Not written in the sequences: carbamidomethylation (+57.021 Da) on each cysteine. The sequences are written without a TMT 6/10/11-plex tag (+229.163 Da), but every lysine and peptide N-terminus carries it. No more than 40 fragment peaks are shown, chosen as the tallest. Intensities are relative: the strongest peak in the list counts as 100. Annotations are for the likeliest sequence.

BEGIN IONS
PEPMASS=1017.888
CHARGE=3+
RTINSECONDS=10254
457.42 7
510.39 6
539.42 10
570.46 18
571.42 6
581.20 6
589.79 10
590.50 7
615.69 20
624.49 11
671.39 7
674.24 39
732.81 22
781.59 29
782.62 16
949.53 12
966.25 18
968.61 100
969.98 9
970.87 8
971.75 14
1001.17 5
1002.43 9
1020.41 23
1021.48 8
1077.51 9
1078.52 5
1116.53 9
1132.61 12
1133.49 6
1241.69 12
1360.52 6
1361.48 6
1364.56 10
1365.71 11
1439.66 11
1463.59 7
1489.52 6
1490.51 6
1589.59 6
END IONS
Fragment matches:
ion	m/z
y5	671.39
y8++	510.39
y9	1132.61
y11	1360.52
y12	1489.52
y22++	1241.69
b2	457.42
b3	570.46
b5	781.59
b7	949.53
b8	1077.51
b8++	539.42
b9++	589.79
b11	1364.56
b12	1463.59
b12++	732.81
b23++	1365.71
b24++	1439.66
y8-NH3	1002.43
b3 isotope	571.42
b5 isotope	782.62
b8 isotope	1078.52
y9 isotope	1133.49
y12 isotope	1490.51
Candidate sequences:
1. LNIPNPAQTSVVVEDLLPNHSYVFR - 99%
Mods: only the fixed ones; Elemental formula: C136[13C]4H220N35[15N]O40; Calculated mass: 3050.6392 Da; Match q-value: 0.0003; Protein: Integrin beta-4 (ITGB4, P16144); Protein positions: 1575-1599; Taxon: Homo sapiens; Stretches of unproven order: L1-N2, P4-N5, P6-A7, S10-V11, D15-L16, P18-H20, S21-V23

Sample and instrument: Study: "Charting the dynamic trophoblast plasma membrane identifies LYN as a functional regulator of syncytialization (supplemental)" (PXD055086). Source species: Homo sapiens. Proximity-labelled cells lysed, methanol-precipitated, reduced/alkylated, biotinylated proteins enriched on streptavidin agarose, on-bead trypsin digestion, TMT10plex labelling, pooled, desalted; LC-MS/MS on Orbitrap Fusion Lumos. Sample details: extract: streptavidin enrichment of proximity-biotinylated plasma membrane proteins. Proteolysis was carried out with trypsin. MS/MS on Orbitrap Fusion Lumos, fragmentation by CID. Expect fragment mass errors of up to 0.5 m/z.